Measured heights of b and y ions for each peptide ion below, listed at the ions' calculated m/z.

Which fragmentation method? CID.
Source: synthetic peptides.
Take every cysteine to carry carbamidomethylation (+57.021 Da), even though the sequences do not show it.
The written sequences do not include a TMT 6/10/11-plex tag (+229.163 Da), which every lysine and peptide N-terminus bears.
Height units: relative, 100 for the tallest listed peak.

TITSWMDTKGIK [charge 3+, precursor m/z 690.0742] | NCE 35
331.22 7 b1
376.28 15 y1
444.30 7 b2
452.32 5 y4++
489.36 4 y2
502.85 100 y5++
545.35 7 b3
546.38 18 y3
560.36 9 y6++
625.88 6 y7++
632.38 7 b4
718.92 5 y8++
761.92 8 b9++
762.44 17 y9++
790.43 14 b10++
812.96 25 y10++
818.46 6 b5
846.97 13 b11++
869.50 21 y11++
903.64 2 y4
949.50 6 b6
1004.69 3 y5
1064.53 41 b7
1119.71 2 y6
1165.58 1 b8
1250.75 2 y7

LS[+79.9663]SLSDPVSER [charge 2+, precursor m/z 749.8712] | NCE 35
343.25 3 b1
391.19 2 y3
490.26 1 y4
510.25 2 b2
587.31 100 y5
597.28 2 b3
702.34 89 y6
710.37 29 b4
789.37 5 y7
797.40 4 b5
902.46 3 y8
912.43 42 b6
989.49 9 y9
1108.55 2 b8
1156.49 2 y10
1324.62 2 b10

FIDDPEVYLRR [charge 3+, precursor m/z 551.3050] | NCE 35
353.72 6 y5++
466.77 100 y7++
524.28 7 y8++
605.35 5 b3
607.37 1 y4
720.38 36 b4
739.40 3 b10++
946.47 1 b6